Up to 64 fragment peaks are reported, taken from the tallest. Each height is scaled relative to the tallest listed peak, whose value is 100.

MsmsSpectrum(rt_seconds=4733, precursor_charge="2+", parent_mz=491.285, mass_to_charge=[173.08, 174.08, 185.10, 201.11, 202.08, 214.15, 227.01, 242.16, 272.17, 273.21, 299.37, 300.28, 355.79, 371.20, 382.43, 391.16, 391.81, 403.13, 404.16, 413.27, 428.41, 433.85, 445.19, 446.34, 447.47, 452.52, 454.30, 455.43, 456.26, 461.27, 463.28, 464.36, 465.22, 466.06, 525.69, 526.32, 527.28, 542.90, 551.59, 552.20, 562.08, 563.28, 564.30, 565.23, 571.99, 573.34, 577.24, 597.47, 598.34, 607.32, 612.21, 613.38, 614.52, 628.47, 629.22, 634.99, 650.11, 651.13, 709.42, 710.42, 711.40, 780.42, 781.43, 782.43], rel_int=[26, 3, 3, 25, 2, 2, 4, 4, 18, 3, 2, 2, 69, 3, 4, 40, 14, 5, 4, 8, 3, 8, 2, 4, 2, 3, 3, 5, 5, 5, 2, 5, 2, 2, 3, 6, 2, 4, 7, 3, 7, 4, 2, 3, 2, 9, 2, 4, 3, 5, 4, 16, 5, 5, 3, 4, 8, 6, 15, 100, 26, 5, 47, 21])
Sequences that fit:
1. SLAPSLLDR[Label:13C(6)15N(4)] (prob. 0.99)
Theoretical neutral mass: 980.5530 Da | Matched intensity: 67% | Backbone bonds with an ion: 6 of 8 | Species: Homo sapiens
Peak labels: a2 at 173.08 | y1 at 185.10 | b2 at 201.11 | b3 at 272.17 | y6^2 at 355.79 | y7^2 at 391.16 | y3 at 413.27 | b5 at 456.26 | y4 at 526.32 | y4 M+1 at 527.28 | y5 at 613.38 | y5 M+1 at 614.52 | y6 at 710.42 | y6 M+1 at 711.40 | y7 at 781.43 | y7 M+1 at 782.43

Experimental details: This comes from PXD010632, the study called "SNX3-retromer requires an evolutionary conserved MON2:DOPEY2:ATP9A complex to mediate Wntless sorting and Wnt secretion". Origin (species): Homo sapiens. Sample details: strain: RPE-1; material: cell lysate; extract: GFP nanotrap immunoprecipitation; silac channels: GFP (light), GFP-SNX3 (medium), GFP-SNX12 (heavy). Proteolysis was carried out with trypsin. Acquisition details: instrument LTQ Orbitrap Velos, fragmentation CID. MS2 resolution: low (0.5 m/z tolerance).